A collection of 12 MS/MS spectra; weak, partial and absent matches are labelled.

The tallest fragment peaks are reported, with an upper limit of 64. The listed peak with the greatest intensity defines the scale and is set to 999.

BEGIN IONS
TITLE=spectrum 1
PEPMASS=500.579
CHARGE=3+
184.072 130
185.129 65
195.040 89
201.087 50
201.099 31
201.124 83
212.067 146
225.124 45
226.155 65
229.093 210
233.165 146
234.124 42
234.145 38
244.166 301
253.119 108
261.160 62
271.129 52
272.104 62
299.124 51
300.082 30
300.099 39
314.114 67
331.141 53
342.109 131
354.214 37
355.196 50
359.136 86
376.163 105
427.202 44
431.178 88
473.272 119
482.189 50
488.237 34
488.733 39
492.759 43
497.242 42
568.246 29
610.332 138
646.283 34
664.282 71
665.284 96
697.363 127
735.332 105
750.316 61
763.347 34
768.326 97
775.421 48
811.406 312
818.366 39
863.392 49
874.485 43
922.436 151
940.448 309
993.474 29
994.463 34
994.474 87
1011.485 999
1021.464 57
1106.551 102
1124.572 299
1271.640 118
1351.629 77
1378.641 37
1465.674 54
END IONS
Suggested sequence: NNFLAENSHTQPK - secure, 99%
Monoisotopic mass: 1498.7165 Da; Protein match: Proteasome subunit beta type-2 (PUP1, P25043); Taxon: Saccharomyces cerevisiae
Peak annotations: 1011.485 [y9], 811.406 [y7], 940.448 [y8], 244.166 [y2], 1124.572 [y10], 229.093 [b2], 922.436 [y8-H2O], 212.067 [b2-NH3], 233.165 [internal-FL-CO], 610.332 [y5], 697.363 [y6], 473.272 [y4], 1271.640 [y11], 376.163 [b3], 1106.551 [y10-H2O], 359.136 [b3-NH3], 185.129 [internal-LA], 226.155 [y2-H2O], 261.160 [internal-FL], 355.196 [y3-NH3], 201.087 [internal-AE], 497.242 [y9-H2O^2+], 354.214 [y3-H2O], 994.463 [y9-NH3], 201.099 [a2], 993.474 [y9-H2O]

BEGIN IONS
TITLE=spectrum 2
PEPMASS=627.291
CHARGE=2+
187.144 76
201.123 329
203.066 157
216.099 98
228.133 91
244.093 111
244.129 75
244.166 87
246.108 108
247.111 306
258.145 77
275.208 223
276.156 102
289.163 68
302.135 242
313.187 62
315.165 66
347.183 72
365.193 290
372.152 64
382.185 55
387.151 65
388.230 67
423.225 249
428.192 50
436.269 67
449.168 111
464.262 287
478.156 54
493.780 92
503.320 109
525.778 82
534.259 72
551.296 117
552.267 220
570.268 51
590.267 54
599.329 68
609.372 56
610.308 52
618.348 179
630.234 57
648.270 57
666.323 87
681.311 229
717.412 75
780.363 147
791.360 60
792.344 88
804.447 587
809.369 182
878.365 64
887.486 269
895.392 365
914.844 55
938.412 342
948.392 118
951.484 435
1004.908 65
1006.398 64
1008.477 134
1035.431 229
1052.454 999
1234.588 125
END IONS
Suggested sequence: SGTLDNDYVNR - probable, 90%
Monoisotopic mass: 1252.5684 Da; Protein match: Uncharacterized protein YDR239C (YDR239C, Q03780); Taxon: Saccharomyces cerevisiae
Peak annotations: 895.392 [y7], 780.363 [y6], 1008.477 [y8], 948.392 [b9-NH3], 551.296 [y4], 246.108 [b3], 666.323 [y5], 289.163 [y2], 388.230 [y3], 878.365 [y7-NH3]
Likely interfering peptide: SLNEQEEFEK (2+, m/z 626.79): 201.123 [b2], 276.156 [y2], 315.165 [b3], 423.225 [y3], 552.267 [y4], 681.311 [y5], 809.369 [y6], 938.412 [y7], 1052.454 [y8]

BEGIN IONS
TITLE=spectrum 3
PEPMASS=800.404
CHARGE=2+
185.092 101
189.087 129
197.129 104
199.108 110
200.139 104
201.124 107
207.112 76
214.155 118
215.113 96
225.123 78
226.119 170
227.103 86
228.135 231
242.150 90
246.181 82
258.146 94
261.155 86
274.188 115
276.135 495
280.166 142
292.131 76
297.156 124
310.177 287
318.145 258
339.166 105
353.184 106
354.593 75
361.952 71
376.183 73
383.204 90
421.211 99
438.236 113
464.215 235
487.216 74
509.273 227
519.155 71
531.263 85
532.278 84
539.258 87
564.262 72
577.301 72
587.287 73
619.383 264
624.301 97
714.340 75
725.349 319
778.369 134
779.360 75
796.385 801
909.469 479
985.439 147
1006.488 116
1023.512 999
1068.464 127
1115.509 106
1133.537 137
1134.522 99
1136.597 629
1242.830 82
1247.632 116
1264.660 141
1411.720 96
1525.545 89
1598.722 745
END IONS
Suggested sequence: STFQLNIATDAQYK - secure, 99%
Monoisotopic mass: 1598.7940 Da; Protein match: Protein TMA108 (TMA108, P40462); Taxon: Saccharomyces cerevisiae
Peak annotations: 1023.512 [y9], 796.385 [y7], 1136.597 [y10], 276.135 [internal-FQ], 909.469 [y8], 725.349 [y6], 310.177 [y2], 318.145 [b3-H2O], 464.215 [b4], 228.135 [internal-LN], 509.273 [y4], 1264.660 [y11], 778.369 [y7-H2O], 189.087 [b2], 214.155 [internal-QL-CO], 1006.488 [y9-NH3], 1247.632 [y11-NH3], 438.236 [y3], 200.139 [internal-LN-CO], 421.211 [y3-NH3], 624.301 [y5], 1411.720 [y12], 242.150 [internal-QL], 292.131 [internal-QY], 779.360 [y7-NH3], 577.301 [b5]

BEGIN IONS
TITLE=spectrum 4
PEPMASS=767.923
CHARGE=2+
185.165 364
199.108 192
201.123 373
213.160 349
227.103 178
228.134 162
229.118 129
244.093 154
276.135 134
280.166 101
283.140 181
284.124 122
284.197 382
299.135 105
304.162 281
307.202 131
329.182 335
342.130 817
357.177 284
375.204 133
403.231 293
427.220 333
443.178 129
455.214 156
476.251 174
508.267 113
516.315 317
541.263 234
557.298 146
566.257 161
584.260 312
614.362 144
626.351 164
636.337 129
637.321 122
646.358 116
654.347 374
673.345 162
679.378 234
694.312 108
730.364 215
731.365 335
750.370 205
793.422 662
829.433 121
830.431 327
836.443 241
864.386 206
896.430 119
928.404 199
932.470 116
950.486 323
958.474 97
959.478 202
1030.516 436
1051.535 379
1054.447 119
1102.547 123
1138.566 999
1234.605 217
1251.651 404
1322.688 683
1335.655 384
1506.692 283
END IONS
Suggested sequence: VIALSTNGSLAWFR - secure, 99%
Monoisotopic mass: 1533.8304 Da; Protein match: Transcriptional regulatory protein UME1 (UME1, Q03010); Taxon: Saccharomyces cerevisiae
Peak annotations: 1138.566 [y10], 1322.688 [y12], 1251.651 [y11], 284.197 [b3], 1051.535 [y9], 185.165 [a2], 213.160 [b2], 329.182 [internal-GSLA], 950.486 [y8], 836.443 [y7], 932.470 [y8-H2O], 508.267 [y3]

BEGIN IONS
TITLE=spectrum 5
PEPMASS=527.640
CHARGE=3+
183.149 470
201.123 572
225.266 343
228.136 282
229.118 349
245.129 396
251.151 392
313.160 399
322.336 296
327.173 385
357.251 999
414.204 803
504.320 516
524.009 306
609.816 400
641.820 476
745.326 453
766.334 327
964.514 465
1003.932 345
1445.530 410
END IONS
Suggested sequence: GLIHVSIDELFPIK - uncertain, 60%
Peak annotations: 357.251 [y3], 504.320 [y4], 964.514 [b9]

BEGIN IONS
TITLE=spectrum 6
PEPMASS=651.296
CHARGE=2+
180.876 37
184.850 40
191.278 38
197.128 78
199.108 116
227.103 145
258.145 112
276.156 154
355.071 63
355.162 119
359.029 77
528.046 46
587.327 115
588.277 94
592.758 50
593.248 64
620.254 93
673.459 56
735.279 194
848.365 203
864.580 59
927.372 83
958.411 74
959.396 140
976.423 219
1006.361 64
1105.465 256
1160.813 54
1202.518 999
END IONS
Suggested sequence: VPEQLDNDDEK - secure, 99%
Monoisotopic mass: 1300.5783 Da; Protein match: Nucleoside transporter FUN26 (FUN26, P31381); Taxon: Saccharomyces cerevisiae
Peak annotations: 1202.518 [y10], 1105.465 [y9], 976.423 [y8], 848.365 [y7], 735.279 [y6], 276.156 [y2], 227.103 [internal-PE], 959.396 [y8-NH3], 355.162 [internal-PEQ], 199.108 [internal-PE-CO], 258.145 [y2-H2O], 620.254 [y5], 197.128 [b2], 958.411 [y8-H2O], 593.248 [y10-NH3^2+], 592.758 [y10-H2O^2+]

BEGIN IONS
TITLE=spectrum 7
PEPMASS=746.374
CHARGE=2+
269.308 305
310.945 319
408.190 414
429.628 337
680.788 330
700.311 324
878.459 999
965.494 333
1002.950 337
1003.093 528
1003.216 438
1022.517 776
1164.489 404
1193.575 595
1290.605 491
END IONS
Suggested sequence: ALNGNGSGSTNTTGLK - probable, 90%
Monoisotopic mass: 1490.7325 Da; Protein match: Putative ATP-dependent RNA helicase ECM32 (ECM32, P32644); Taxon: Saccharomyces cerevisiae
Peak annotations: 878.459 [y9], 1022.517 [y11], 1193.575 [y13], 1290.605 [y14-NH3], 965.494 [y10]

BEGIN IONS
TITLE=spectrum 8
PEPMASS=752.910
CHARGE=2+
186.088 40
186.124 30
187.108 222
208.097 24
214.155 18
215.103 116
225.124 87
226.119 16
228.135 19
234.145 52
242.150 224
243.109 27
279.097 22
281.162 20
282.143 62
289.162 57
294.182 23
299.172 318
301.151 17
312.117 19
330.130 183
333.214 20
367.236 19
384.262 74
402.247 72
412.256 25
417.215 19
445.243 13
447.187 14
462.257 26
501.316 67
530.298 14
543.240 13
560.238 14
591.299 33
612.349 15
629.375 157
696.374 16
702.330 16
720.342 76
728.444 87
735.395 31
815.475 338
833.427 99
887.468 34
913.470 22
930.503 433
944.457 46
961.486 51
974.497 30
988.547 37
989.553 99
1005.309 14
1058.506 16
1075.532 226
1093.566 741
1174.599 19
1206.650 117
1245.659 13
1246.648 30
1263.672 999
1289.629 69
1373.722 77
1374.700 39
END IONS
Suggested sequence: LQGLYDSVQVINR - secure, 99%
Monoisotopic mass: 1503.8045 Da; Protein match: THO complex subunit MFT1 (MFT1, P33441); Taxon: Saccharomyces cerevisiae
Peak annotations: 1263.672 [y11], 1093.566 [y9], 930.503 [y8], 815.475 [y7], 299.172 [b3], 242.150 [b2], 187.108 [internal-SV], 629.375 [y5], 1206.650 [y10], 225.124 [b2-NH3], 728.444 [y6], 1373.722 [y12-H2O], 384.262 [a4], 402.247 [y3], 501.316 [y4], 282.143 [b3-NH3], 289.162 [y2], 186.088 [internal-QG], 1374.700 [y12-NH3], 1246.648 [y11-NH3], 412.256 [b4], 913.470 [y8-NH3], 279.097 [internal-YD], 281.162 [b3-H2O], 228.135 [internal-VQ], 214.155 [a2], 696.374 [y12^2+], 612.349 [y5-NH3], 1245.659 [y11-H2O]

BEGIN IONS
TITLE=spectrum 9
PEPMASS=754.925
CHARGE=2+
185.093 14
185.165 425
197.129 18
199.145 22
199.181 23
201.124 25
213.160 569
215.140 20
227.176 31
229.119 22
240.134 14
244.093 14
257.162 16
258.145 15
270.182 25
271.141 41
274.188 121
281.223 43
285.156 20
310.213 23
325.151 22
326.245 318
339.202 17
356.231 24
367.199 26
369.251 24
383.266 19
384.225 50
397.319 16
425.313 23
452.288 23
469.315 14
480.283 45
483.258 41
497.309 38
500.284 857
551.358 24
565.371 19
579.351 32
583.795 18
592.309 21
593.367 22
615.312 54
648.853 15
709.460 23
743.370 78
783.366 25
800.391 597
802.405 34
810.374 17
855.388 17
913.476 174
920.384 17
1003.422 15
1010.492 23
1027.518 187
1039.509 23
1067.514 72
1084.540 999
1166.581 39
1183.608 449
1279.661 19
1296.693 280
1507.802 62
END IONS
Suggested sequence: IVLVHLGKDGSQDK - uncertain, 60%
Peak annotations: 1084.540 [y10], 213.160 [b2], 1183.608 [y11], 185.165 [a2], 326.245 [b3], 1296.693 [y12], 1067.514 [y10-NH3], 1166.581 [y11-NH3], 425.313 [b4], 592.309 [y11^2+], 1279.661 [y12-NH3], 583.795 [y11-NH3^2+], 397.319 [a4], 648.853 [y12^2+], 244.093 [internal-QD]

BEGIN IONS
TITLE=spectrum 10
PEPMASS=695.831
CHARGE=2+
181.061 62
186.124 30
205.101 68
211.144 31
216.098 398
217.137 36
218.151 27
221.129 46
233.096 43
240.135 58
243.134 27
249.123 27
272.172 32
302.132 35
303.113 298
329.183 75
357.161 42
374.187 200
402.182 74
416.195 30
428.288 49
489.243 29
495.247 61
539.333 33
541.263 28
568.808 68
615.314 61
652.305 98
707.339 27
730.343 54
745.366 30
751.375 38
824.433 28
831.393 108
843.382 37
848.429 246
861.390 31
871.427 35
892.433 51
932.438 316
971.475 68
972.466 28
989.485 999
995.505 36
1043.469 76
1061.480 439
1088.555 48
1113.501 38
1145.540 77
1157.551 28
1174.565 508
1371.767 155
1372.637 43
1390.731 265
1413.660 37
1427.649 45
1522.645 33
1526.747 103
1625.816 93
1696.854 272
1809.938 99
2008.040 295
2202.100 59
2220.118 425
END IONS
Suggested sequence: MGNVPFANEFHK - probable, 90%
Monoisotopic mass: 1389.6500 Da; Protein match: Exportin-1 (CRM1, P30822); Taxon: Saccharomyces cerevisiae
Peak annotations: 989.485 [y8], 303.113 [b3], 374.187 [a4], 402.182 [b4], 971.475 [y8-H2O], 495.247 [y8^2+], 892.433 [y7], 1088.555 [y9], 745.366 [y6], 972.466 [y8-NH3]
Likely interfering peptide: SQIETTDSSFFK (2+, m/z 695.33): 216.098 [b2], 329.183 [b3], 615.314 [y5], 730.343 [y6], 831.393 [y7], 932.438 [y8], 1061.480 [y9], 1174.565 [y10]

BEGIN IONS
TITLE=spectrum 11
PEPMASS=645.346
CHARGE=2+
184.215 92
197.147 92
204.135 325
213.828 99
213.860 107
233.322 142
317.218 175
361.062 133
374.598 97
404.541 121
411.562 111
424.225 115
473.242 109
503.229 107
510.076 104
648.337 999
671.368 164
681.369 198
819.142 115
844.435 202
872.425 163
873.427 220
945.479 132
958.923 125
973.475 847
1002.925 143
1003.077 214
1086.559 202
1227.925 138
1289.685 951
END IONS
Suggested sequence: RPANEIYEIGK - probable, 90%
Monoisotopic mass: 1288.6776 Da; Protein match: Transcription elongation factor SPT6 (SPT6, P23615); Taxon: Saccharomyces cerevisiae
Peak annotations: 1289.685 [parent], 973.475 [b8], 204.135 [y2], 844.435 [b7], 1086.559 [b9], 681.369 [b6], 317.218 [y3], 945.479 [a8]

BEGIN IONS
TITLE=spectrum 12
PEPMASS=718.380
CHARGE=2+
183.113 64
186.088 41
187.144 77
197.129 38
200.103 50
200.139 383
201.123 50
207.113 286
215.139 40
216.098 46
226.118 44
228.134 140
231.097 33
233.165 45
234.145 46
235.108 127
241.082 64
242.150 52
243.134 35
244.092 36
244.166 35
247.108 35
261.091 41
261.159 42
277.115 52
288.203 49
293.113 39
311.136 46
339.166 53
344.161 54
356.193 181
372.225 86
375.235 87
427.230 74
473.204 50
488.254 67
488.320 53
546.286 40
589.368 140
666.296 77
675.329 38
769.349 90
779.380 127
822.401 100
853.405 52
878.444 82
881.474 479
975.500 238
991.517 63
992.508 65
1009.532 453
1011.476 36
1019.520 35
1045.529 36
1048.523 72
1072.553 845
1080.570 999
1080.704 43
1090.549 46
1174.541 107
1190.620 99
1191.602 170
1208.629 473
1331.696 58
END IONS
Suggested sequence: NLQAQYETLSLR - secure, 99%
Monoisotopic mass: 1434.7467 Da; Protein match: Target of rapamycin complex 1 subunit KOG1 (KOG1, P38873); Taxon: Saccharomyces cerevisiae
Peak annotations: 1080.570 [y9], 881.474 [y7], 1208.629 [y10], 1009.532 [y8], 200.139 [a2], 356.193 [b3], 1191.602 [y10-NH3], 589.368 [y5], 228.134 [b2], 1190.620 [y10-H2O], 375.235 [y3], 187.144 [internal-TL-CO], 427.230 [b4], 992.508 [y8-NH3], 183.113 [internal-LS-H2O], 991.517 [y8-H2O], 339.166 [b3-NH3], 488.320 [y4], 242.150 [internal-LQ], 200.103 [internal-QA], 201.123 [internal-LS], 288.203 [y2], 215.139 [internal-TL], 293.113 [internal-YE], 197.129 [internal-TL-H2O], 231.097 [internal-ET]

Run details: organism=Saccharomyces cerevisiae. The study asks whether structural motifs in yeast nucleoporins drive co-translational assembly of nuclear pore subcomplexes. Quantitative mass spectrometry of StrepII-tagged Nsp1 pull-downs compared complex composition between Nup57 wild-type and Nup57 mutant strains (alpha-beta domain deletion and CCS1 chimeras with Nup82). Proteins were proteolysed with trypsin. Instrument used: Orbitrap Fusion Lumos. Peaks come from MaxQuant's processed lists, in which most multiply charged fragments are given as 1+.